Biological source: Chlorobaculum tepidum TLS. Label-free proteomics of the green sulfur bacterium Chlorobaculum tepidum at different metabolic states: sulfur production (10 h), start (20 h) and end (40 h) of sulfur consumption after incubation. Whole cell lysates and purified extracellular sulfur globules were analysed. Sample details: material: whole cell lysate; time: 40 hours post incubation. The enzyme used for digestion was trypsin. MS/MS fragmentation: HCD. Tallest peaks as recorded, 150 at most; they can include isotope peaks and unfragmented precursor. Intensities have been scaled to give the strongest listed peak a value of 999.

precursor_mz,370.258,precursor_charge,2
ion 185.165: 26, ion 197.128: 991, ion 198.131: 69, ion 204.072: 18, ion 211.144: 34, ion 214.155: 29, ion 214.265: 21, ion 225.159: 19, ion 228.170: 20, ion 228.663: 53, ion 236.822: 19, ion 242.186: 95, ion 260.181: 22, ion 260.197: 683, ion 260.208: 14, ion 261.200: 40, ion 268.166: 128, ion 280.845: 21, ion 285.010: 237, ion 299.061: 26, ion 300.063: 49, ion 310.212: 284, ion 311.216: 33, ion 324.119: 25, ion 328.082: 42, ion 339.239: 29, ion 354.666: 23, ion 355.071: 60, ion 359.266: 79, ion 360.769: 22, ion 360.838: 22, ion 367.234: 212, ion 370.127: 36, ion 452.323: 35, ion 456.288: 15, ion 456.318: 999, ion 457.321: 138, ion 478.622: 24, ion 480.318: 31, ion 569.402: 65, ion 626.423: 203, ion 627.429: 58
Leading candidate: LGIPVIK
Probability correct: 99%
Share of listed intensity explained: 84%
Backbone bonds with an ion: 5 of 6
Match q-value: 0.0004
Precursor neutral mass: 738.501 Da
Stretches of unproven order: I6-K7
Fragment ions:
456.32  y4
197.13  int(PV)
260.20  y2
310.21  int(IPV)
367.23  int(GIPV)
626.42  y6
457.32  y4 13C
268.17  int(GIP)
242.19  y2-H2O
359.27  y3
198.13  int(PV) 13C
569.40  y5
627.43  y6 13C
228.66  y4++
261.20  y2 13C
452.32  a5
211.14  int(IP)
311.22  int(IPV) 13C
480.32  b5